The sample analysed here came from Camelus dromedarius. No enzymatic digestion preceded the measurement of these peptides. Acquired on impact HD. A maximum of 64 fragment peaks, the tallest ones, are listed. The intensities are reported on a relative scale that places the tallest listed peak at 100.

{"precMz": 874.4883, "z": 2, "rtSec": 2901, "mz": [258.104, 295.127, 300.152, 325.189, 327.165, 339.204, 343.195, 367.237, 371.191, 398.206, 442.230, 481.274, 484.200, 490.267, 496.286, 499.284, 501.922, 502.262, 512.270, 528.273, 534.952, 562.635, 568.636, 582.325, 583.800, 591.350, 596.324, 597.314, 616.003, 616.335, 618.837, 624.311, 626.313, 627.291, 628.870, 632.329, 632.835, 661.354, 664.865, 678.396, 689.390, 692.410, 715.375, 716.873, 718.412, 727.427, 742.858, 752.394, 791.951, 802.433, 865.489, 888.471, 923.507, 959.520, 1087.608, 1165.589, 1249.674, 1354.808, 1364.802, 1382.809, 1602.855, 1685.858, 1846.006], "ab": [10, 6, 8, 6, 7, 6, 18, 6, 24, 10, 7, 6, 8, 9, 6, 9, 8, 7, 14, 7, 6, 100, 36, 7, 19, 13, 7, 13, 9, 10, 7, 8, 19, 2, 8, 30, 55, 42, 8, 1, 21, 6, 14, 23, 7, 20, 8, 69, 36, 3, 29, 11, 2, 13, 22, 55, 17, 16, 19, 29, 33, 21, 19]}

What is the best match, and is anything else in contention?
EAGLKPYSLKPVVAEF
Estimated probability: 99%

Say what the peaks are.
295.127 -> y2; 661.354 -> y6; 1249.674 -> y11; 689.390 -> y12++; 258.104 -> b3; 371.191 -> b4; 499.284 -> b5; 959.520 -> b9; 1087.608 -> b10; 1382.809 -> b13; 727.427 -> b14++; 791.951 -> b15++; 616.335 -> y11-H2O++; 481.274 -> b5-H2O; 1364.802 -> b13-H2O; 718.412 -> b14-H2O++; 343.195 -> a4; 1354.808 -> a13; 865.489 -> precursor-H2O++; 300.152 -> int(VAE)

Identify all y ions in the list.
y2, y6, y11 and y12.

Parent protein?
Serotransferrin (Cadr_000000127, A0A5N4EKQ6), residues 87 to 102.